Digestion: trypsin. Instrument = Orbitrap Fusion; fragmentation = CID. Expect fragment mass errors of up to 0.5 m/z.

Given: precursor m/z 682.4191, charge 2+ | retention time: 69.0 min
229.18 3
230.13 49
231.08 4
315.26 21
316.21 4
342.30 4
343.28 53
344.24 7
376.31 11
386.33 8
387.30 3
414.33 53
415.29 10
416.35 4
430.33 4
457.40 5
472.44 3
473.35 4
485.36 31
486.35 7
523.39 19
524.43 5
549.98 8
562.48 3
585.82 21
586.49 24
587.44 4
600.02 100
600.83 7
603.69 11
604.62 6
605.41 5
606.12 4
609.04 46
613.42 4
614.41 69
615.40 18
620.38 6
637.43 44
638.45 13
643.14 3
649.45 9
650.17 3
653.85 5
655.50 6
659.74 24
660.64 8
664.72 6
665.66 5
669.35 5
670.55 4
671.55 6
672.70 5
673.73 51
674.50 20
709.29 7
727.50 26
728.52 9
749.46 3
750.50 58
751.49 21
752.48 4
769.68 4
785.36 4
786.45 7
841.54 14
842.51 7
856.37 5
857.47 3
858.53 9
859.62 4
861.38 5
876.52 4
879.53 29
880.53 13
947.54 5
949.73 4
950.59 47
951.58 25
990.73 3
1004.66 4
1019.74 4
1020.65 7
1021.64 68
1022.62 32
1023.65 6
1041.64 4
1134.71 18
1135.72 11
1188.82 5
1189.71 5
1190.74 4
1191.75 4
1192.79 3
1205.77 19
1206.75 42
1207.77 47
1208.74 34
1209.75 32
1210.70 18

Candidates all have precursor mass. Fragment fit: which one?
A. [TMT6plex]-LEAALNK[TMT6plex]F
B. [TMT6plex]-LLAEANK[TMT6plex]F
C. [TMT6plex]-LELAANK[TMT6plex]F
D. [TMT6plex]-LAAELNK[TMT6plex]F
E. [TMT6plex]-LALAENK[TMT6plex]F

D, that is, [TMT6plex]-LAAELNK[TMT6plex]F. A count of matched b and y ions gives 10 for A, 7 for B, 9 for C, 13 for D and 9 for E.

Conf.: confident
Fragment assignments: 600.02: b7++, 614.41: b4, 1021.64: y7, 750.50: y4, 343.28: b1, 414.33: b2, 673.73: precursor-H2O++, 950.59: y6, 637.43: y3, 1022.62: y7 iso1, 485.36: b3, 879.53: y5, 727.50: b5, 951.58: y6 iso1, 751.49: y4 iso1, 315.26: a1, 523.39: y2, 615.40: b4 iso1, 841.54: b6, 638.45: y3 iso1, 880.53: y5 iso1, 415.29: b2 iso1, 728.52: b5 iso1, 386.33: a2, 842.51: b6 iso1, 486.35: b3 iso1, 620.38: y3-NH3, 457.40: a3, 524.43: y2 iso1, 1004.66: y7-NH3